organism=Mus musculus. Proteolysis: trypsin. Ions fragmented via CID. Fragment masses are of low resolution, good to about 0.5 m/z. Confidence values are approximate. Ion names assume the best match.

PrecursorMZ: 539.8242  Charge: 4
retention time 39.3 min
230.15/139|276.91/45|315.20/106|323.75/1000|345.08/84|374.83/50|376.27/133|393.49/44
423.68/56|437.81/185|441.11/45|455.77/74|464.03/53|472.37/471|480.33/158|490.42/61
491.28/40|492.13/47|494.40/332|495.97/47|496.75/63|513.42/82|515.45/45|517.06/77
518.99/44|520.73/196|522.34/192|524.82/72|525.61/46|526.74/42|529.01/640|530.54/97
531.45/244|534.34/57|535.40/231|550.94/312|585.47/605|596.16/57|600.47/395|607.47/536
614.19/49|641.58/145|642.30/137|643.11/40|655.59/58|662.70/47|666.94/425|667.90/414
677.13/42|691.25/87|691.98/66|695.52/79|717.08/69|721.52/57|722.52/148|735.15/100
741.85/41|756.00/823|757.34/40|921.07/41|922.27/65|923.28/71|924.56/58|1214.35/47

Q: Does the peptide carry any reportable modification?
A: Yes: a TMT 6/10/11-plex tag on the N-terminus, carbamidomethylation on C6 and a TMT 6/10/11-plex tag on K15.

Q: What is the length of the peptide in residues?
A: Its length is 15 residues.

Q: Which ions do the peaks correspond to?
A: y3²⁺ = 323.75, y1 = 376.27, b6²⁺ = 437.81, y6²⁺ = 472.37, b7²⁺ = 494.40, y7²⁺ = 529.01, precursor-H2O⁴⁺ = 535.40, b8²⁺ = 550.94, y8²⁺ = 585.47, b9²⁺ = 607.47, y9²⁺ = 642.30, b11²⁺ = 691.25, b12²⁺ = 756.00

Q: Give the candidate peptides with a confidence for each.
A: [+229.1629]-RAGVTC[+57.0215]IILPAENRK[+229.1629] - 0.99

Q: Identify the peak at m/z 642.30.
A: That peak, m/z 642.30, is y9²⁺: the last 9 residues (IILPAENRK), charge 2+.